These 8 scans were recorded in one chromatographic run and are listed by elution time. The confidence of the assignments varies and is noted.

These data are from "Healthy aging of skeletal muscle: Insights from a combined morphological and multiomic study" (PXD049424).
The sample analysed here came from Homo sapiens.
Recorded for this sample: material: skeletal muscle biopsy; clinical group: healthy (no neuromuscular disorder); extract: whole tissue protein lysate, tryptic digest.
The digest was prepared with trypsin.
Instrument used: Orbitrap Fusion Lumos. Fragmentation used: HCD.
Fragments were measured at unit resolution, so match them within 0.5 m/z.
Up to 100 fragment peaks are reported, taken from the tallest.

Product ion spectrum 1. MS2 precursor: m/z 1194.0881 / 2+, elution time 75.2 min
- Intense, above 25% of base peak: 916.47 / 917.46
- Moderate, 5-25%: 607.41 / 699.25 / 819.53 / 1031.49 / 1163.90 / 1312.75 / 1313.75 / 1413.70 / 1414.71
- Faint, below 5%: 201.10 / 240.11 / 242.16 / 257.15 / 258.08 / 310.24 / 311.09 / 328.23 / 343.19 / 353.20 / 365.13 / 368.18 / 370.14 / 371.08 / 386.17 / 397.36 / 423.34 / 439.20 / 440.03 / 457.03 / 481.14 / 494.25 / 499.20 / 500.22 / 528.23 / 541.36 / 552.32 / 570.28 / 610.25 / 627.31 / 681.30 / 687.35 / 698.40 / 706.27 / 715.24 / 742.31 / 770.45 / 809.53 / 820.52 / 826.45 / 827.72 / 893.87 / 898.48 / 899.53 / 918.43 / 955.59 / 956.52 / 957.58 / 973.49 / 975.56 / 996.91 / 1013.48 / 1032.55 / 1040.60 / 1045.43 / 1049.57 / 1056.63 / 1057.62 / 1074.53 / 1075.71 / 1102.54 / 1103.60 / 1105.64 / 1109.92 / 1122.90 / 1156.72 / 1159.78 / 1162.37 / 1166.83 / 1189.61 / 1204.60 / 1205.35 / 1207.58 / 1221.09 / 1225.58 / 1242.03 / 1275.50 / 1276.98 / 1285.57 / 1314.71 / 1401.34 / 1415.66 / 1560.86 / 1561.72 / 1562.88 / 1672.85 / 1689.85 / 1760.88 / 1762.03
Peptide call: none found
Measured neutral mass: 2386.162 Da

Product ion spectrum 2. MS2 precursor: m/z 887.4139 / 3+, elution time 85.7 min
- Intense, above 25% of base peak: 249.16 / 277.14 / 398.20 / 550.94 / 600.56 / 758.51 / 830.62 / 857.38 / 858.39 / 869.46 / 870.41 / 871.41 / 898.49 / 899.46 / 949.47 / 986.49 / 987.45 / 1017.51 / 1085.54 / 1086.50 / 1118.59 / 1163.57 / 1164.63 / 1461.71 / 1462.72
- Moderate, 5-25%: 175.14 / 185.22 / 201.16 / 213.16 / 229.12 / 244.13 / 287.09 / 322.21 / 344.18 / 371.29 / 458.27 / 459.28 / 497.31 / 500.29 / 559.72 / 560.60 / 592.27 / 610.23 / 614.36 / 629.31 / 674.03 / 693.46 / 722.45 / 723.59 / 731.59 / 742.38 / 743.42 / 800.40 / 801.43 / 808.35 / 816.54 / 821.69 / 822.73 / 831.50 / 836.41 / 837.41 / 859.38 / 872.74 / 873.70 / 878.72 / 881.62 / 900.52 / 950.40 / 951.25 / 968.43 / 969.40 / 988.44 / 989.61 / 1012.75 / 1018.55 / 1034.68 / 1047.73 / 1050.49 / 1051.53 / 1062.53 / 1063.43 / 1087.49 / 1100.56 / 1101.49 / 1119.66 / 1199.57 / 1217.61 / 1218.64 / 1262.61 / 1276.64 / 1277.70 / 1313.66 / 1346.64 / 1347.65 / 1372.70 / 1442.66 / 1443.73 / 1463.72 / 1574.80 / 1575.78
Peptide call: RDVEELQFTVEDLVEGGEYEFR picked at isotope +1 [0.80]; alternatively another sequence or form [0.20]
Measured neutral mass: 2659.220 Da (M+1 peak)
Fragment matches:
- 175.14: y1
- 322.21: y2
- 614.36: y4
- 800.40: y6
- 857.38: y7
- 986.49: y8
- 1085.54: y9
- 1313.66: y11
- 1442.66: y12
- 371.29: b3
- 500.29: b4
- 629.31: b5
- 742.38: b6
- 870.41: b7
- 1017.51: b8
- 1118.59: b9
- 1217.61: b10
- 1346.64: b11
- 674.03: b11++
- 1461.71: b12
- 731.59: b12++
- 1574.80: b13
- 968.43: y8-H2O
- 1100.56: b9-H2O
- 244.13: a2
- 858.39: y7 iso1
- 871.41: b7 iso1
- 987.45: y8 iso1
- 1018.55: b8 iso1
- 1086.50: y9 iso1
- 1101.49: b9-H2O iso1
- 1119.66: b9 iso1
- 1218.64: b10 iso1
- 1347.65: b11 iso1
- 1462.72: b12 iso1
- 1575.78: b13 iso1

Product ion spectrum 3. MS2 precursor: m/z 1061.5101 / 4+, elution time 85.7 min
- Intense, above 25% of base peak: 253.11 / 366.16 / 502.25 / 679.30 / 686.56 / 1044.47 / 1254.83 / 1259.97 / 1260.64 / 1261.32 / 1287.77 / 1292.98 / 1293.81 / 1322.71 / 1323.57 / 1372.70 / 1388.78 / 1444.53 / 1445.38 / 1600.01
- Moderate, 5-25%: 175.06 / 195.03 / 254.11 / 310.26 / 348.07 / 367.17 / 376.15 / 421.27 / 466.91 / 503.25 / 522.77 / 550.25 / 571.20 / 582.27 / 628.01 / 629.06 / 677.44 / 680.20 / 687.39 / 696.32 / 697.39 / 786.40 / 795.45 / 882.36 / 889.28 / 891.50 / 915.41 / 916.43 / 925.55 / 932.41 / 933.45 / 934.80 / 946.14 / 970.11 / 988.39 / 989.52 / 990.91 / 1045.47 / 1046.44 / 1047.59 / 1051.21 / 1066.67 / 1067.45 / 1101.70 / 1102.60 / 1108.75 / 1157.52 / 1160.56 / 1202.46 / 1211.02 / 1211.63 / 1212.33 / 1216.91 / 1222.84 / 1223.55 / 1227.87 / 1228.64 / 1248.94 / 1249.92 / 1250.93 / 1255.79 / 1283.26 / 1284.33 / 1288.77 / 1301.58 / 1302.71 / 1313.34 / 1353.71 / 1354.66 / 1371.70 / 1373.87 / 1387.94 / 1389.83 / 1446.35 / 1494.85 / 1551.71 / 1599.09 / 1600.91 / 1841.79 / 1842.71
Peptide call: DHLPPPEEEPLVLMCGPPPMIQYACLPNLDHVGHPTER picked at isotope +1 [0.35]; alternatively DHLPPPEEEPLVLMCGPPPMIQ[+0.9840]YACLPNLDHVGHPTER [0.25]; alternatively DHLPPPEEEPLVLMCGPPPMIQYACLPN[+0.9840]LDHVGHPTER [0.15]; alternatively another sequence or form [0.25]
Measured neutral mass: 4242.011 Da (M+1 peak)
Fragment matches (first sequence):
- 175.06: y1
- 502.25: y4
- 696.32: y6
- 795.45: y7
- 932.41: y8
- 466.91: y8++
- 1160.56: y10
- 1371.70: y12
- 686.56: y12++
- 1322.71: y24++
- 1388.78: y25++
- 1445.38: y26++
- 1494.85: y27++
- 1551.71: y28++
- 1600.01: y29++
- 1841.79: y33++
- 1260.64: y34+++
- 253.11: b2
- 366.16: b3
- 786.40: b7
- 915.41: b8
- 1044.47: b9
- 522.77: b9++
- 628.01: b11++
- 1353.71: b12
- 677.44: b12++
- 1211.02: b22++
- 679.30: y6-NH3
- 1292.98: b23++ or y35+++
- 367.17: b3 iso1
- 503.25: y4 iso1
- 680.20: y6-NH3 iso1
- 933.45: y8 iso1
- 1045.47: b9 iso1

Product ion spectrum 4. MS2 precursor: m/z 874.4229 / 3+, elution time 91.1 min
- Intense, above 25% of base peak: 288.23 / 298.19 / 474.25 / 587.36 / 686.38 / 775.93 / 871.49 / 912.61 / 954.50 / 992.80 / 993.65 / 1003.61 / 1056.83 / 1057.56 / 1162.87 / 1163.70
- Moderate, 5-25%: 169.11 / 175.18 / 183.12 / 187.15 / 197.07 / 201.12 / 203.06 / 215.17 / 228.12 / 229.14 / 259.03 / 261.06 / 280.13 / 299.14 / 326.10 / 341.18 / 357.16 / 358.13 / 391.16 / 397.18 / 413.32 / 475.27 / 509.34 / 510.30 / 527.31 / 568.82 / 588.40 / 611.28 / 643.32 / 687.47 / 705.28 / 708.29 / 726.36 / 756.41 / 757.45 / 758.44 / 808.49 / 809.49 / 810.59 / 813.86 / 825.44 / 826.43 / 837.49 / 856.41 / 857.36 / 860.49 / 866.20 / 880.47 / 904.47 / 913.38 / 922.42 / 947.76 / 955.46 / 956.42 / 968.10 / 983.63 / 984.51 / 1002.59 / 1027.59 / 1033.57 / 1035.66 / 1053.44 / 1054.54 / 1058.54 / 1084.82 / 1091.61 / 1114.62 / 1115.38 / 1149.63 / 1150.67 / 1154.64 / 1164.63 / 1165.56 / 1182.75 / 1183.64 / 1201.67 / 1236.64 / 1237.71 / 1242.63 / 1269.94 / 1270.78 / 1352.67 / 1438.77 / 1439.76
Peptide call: no peptide assigned
Measured neutral mass: 2620.247 Da

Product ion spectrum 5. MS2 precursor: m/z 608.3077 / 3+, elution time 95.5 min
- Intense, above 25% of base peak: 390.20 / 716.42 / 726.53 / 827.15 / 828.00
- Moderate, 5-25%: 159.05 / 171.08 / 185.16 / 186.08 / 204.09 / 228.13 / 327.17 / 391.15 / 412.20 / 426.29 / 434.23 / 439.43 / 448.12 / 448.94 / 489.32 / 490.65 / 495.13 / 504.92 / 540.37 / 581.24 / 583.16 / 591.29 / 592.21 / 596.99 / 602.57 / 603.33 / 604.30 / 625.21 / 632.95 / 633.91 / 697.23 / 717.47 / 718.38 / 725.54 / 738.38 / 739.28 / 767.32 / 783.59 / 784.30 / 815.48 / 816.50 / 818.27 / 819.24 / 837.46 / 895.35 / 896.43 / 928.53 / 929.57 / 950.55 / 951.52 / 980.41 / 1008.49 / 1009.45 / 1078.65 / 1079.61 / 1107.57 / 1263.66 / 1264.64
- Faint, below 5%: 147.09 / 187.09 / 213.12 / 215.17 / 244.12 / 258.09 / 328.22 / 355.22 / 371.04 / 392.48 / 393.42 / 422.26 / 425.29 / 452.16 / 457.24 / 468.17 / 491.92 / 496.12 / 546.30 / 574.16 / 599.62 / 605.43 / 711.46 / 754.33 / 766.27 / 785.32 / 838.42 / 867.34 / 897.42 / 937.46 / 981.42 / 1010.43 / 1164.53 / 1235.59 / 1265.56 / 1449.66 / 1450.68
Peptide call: GLSDGEWQLVLNVWGK + a sodium ion in place of a proton (+21.982 Da) (site open) [0.90]
From protein: Myoglobin (MB, P02144)
Species: Homo sapiens
Measured neutral mass: 1821.901 Da
Fragment matches:
- 147.09: y1
- 204.09: y2
- 390.20: y3
- 489.32: y4
- 603.33: y5
- 716.42: y6
- 815.48: y7
- 928.53: y8
- 1450.68: y12
- 783.59: y13++
- 827.15: y14++
- 171.08: b2
- 258.09: b3
- 581.24: b6
- 767.32: b7
- 895.35: b8
- 448.12: b8++
- 1008.49: b9
- 1107.57: b10
- 355.22: b4-H2O
- 412.20: b5-H2O
- 159.05: immonium W
- 604.30: y5 iso1
- 896.43: b8 iso1
- 929.57: y8 iso1
- 1009.45: b9 iso1

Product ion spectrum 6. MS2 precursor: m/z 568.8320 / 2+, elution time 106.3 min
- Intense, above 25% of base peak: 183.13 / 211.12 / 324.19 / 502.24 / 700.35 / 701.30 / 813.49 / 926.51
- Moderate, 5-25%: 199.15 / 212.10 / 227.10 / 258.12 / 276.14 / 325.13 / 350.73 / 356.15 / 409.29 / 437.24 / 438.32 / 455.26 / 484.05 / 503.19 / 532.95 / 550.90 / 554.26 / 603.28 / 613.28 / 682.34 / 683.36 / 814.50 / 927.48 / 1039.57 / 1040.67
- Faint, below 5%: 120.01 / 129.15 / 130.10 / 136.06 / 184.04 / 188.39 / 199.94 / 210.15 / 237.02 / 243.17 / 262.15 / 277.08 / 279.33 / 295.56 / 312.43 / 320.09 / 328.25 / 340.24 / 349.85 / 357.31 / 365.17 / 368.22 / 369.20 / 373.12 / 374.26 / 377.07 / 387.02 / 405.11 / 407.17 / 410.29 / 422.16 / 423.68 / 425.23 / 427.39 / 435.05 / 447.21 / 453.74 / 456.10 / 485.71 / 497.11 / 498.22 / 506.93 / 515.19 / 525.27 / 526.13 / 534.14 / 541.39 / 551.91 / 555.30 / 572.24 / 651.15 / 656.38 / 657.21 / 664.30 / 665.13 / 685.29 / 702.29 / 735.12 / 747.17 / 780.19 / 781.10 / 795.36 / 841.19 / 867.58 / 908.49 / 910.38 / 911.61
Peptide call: PLLLPTPEEK [0.99]
Mods: none
Monoisotopic mass: 1135.6489 Da
From protein: Titin (TTN, Q8WZ42)
Species: Homo sapiens
Measured neutral mass: 1135.649 Da
Peptide ends: one end was not made by the enzyme
Fragment matches:
- 276.14: y2
- 405.11: y3
- 502.24: y4
- 603.28: y5
- 700.35: y6
- 350.73: y6++
- 813.49: y7
- 926.51: y8
- 1039.57: y9
- 211.12: b2
- 324.19: b3
- 437.24: b4
- 129.15: y1-H2O
- 258.12: y2-H2O
- 682.34: y6-H2O
- 795.36: y7-H2O
- 908.49: y8-H2O
- 183.13: a2
- 409.29: a4
- 438.32: b4 iso1
- 503.19: y4 iso1
- 701.30: y6 iso1
- 814.50: y7 iso1
- 927.48: y8 iso1
- 1040.67: y9 iso1

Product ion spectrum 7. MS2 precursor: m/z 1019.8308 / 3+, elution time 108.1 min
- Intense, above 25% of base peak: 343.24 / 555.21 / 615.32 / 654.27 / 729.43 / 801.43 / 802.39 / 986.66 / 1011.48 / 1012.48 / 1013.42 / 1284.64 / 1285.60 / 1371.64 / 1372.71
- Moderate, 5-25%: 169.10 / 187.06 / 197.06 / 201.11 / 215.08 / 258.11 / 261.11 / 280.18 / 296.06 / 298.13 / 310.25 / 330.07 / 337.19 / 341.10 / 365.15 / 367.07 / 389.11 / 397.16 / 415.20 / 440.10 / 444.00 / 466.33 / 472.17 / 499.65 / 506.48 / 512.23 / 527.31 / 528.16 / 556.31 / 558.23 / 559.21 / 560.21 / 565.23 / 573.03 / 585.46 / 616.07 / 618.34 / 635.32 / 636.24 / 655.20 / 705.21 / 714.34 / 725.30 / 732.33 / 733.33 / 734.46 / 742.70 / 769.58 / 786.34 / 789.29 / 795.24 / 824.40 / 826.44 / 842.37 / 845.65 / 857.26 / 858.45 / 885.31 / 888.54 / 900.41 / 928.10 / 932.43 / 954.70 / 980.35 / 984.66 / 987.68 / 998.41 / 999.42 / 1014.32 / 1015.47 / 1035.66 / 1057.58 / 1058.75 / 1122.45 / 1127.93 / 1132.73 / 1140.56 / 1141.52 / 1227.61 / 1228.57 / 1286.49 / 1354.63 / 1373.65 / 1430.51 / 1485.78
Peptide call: DVQETVGLPVVFDCAISGSEPISVSW[+31.9898]YK [0.40]; alternatively another sequence or form [0.60]
Measured neutral mass: 3056.471 Da
Fragment matches:
- 310.25: y2
- 615.32: y4
- 714.34: y5
- 801.43: y6
- 1011.48: y8
- 506.48: y8++
- 1140.56: y9
- 1227.61: y10
- 1284.64: y11
- 1371.64: y12
- 215.08: b2
- 343.24: b3
- 472.17: b4
- 729.43: b7
- 842.37: b8
- 1354.63: y12-NH3
- 197.06: b2-H2O
- 555.21: b5-H2O
- 654.27: b6-H2O
- 824.40: b8-H2O
- 556.31: b5-H2O iso1
- 655.20: b6-H2O iso1
- 802.39: y6 iso1
- 1012.48: y8 iso1
- 1285.60: y11 iso1
- 1372.71: y12 iso1

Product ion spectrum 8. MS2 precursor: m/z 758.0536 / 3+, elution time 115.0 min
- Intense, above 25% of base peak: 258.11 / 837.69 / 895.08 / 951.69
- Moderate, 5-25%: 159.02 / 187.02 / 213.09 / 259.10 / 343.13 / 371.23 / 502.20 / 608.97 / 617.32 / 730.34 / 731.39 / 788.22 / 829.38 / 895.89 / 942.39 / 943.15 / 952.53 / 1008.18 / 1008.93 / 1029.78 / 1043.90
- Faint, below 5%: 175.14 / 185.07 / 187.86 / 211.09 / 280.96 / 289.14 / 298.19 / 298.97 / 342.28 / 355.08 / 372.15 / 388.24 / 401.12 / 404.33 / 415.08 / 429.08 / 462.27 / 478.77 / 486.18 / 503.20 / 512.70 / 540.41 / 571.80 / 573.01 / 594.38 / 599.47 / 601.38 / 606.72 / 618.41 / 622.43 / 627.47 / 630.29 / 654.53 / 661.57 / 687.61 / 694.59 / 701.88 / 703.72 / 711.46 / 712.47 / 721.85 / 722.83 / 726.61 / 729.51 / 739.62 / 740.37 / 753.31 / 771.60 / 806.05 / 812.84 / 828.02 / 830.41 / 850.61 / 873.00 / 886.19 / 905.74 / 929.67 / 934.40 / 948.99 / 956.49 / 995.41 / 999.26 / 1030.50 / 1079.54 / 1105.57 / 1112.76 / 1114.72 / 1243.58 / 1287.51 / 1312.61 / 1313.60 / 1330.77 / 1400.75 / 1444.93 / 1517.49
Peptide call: unknown
Measured neutral mass: 2271.139 Da